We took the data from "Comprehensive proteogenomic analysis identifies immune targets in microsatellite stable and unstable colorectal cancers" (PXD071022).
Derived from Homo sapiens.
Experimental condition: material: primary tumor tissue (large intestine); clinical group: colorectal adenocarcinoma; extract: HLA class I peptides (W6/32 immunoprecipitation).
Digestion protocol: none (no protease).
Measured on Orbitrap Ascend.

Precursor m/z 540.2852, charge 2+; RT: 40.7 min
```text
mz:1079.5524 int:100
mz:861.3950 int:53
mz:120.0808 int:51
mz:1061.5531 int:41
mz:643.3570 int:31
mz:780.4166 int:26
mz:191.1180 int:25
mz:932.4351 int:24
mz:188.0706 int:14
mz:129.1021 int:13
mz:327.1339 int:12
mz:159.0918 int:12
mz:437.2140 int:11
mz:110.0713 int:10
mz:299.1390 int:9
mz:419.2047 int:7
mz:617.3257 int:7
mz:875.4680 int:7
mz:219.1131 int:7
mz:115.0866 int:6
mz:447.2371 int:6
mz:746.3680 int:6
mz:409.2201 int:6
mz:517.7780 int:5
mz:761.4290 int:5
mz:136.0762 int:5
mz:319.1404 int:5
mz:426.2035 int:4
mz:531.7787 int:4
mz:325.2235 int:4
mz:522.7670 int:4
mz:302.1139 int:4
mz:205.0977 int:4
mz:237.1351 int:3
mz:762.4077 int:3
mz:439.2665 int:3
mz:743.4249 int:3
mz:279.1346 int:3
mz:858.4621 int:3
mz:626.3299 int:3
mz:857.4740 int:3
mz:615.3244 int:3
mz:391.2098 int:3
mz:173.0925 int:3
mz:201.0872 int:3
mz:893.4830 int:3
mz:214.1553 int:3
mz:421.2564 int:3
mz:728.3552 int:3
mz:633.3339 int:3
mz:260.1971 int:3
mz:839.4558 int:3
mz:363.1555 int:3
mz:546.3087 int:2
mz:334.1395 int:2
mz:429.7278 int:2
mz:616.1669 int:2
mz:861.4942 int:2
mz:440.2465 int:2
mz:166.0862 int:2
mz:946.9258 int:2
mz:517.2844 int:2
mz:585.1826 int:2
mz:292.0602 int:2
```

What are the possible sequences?
1. EAVHPVKNW, 0.99

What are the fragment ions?
643.3570: y(5); 780.4166: y(6); 159.0918: imm W; 437.2140: b(4); 110.0713: imm H; 419.2047: b(4)-H2O; 875.4680: b(8); 219.1131: b(4)^2; 447.2371: y(3); 409.2201: a(4); 761.4290: b(7); 319.1404: y(2); 531.7787: prec-NH3^2; 325.2235: PVK internal; 302.1139: y(2)-NH3; 205.0977: y(1); 439.2665: PVKN internal; 743.4249: b(7)-H2O; 626.3299: y(5)-NH3; 857.4740: b(8)-H2O; 615.3244: b(6)-H2O; 173.0925: a(2); 201.0872: b(2); 633.3339: b(6); 546.3087: y(4); 429.7278: b(8)-NH3^2; 440.2465: y(7)^2

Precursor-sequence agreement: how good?
The mass error is -0.1 ppm, as the calculated m/z is 540.2853.

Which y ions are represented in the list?
y1, y2, y3, y4, y5, y6 and y7.